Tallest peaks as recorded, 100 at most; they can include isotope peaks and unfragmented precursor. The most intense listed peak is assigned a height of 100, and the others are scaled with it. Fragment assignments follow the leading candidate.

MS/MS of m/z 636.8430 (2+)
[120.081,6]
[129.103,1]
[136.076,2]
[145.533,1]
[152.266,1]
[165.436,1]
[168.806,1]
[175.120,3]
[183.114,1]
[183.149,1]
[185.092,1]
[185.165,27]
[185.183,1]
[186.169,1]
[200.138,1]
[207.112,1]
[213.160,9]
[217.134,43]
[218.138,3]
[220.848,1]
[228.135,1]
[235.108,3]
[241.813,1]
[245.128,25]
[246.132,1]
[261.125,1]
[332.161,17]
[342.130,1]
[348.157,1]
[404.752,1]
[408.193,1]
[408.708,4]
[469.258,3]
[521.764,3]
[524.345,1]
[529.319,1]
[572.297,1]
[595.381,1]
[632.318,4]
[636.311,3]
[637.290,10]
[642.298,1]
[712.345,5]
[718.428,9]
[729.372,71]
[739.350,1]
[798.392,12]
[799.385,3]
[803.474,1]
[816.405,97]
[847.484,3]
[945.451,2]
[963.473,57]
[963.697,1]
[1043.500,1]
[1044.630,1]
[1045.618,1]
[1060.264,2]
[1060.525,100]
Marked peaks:
y1+ +R: 175.120
y3+ +FF: 469.258
y4+ +Y: 632.318
y5+ +P: 729.372
y6+ +S: 816.405
y6++: 408.708
y7+ +F: 963.473
y8+ +P: 1060.525
b2+ +LV: 213.160
y5-NH3+: 712.345
y6-H2O+: 798.392
y6-NH3+: 799.385
y8-NH3+: 1043.500
y8-H2O++: 521.764
a2+: 185.165
internal-SP: 185.092
internal-FS-CO: 207.112
internal-PF-CO: 217.134
internal-FS: 235.108
internal-PF: 245.128
internal-PY: 261.125
internal-PFS: 332.161
internal-SPY: 348.157
internal-PYF: 408.193
internal-PFSPYF: 739.350
imm F: 120.081
imm Y: 136.076
a2+ M+1: 186.169
internal-PF-CO M+1: 218.138
internal-PF M+1: 246.132
Plausible peptides: {"LVPFSPYFFR": "99%"}
PTMs: none
Chemical formula: C66H89N13O13
Explained intensity: 91%
Bonds covered: 7 of 9

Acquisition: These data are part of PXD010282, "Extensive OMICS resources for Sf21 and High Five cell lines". The study covers Spodoptera frugiperda and Trichoplusia ni. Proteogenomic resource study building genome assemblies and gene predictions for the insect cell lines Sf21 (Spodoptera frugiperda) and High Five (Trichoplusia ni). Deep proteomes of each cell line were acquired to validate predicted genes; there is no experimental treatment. Proteolysis: trypsin. These are deconvoluted peaks, so an ion of higher charge, the precursor included, can appear at its 1+ m/z.